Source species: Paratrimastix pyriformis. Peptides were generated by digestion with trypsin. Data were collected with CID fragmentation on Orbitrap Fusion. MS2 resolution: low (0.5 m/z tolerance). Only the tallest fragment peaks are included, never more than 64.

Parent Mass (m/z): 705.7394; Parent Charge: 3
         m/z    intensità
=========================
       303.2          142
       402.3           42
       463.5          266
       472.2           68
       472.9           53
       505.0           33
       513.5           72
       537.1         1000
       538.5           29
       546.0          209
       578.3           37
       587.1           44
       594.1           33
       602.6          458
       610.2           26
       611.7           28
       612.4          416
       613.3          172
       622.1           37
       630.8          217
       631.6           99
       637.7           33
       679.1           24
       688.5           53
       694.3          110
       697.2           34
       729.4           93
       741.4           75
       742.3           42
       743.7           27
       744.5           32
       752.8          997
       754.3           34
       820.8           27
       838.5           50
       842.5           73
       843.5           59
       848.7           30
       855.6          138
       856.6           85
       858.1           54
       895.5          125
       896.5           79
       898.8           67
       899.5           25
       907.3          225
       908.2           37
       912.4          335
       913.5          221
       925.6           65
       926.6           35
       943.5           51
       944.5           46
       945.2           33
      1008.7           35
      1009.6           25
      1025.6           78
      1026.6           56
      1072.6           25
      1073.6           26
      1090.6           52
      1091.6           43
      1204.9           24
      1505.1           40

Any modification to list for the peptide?
Reportable modification: yes; a TMT 6/10/11-plex tag on the N-terminus.

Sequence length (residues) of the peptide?
Residue count: 17.

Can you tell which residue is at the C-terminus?
That is arginine (R).

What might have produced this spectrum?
{"(tmt)-LESAVLTFLGNEPLVQR": "firm"}

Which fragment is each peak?
303.2,y2
402.3,y3
472.2,b2
513.5,y9++
537.1,b8-H2O++
546.0,b8++
587.1,y10++
602.6,b9++
612.4,y5
613.3,y5 iso1
630.8,b10++
694.3,y12++
729.4,b5
741.4,y6
742.3,y6 iso1
752.8,b12++
838.5,y7-NH3
842.5,b6
855.6,y7
856.6,y7 iso1
895.5,y8-NH3
896.5,y8-NH3 iso1
907.3,b15++
912.4,y8
913.5,y8 iso1
925.6,b7-H2O
926.6,b7-H2O iso1
943.5,b7
1025.6,y9
1026.6,y9 iso1
1072.6,b8-H2O
1090.6,b8
1091.6,b8 iso1

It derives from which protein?
Uncharacterized protein (PAPYR_2431, A0ABQ8UTG7), residues 280 to 296.

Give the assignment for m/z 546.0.
m/z: 546.0 | Ion: b8++ | Description: the first 8 residues (LESAVLTF), charge 2+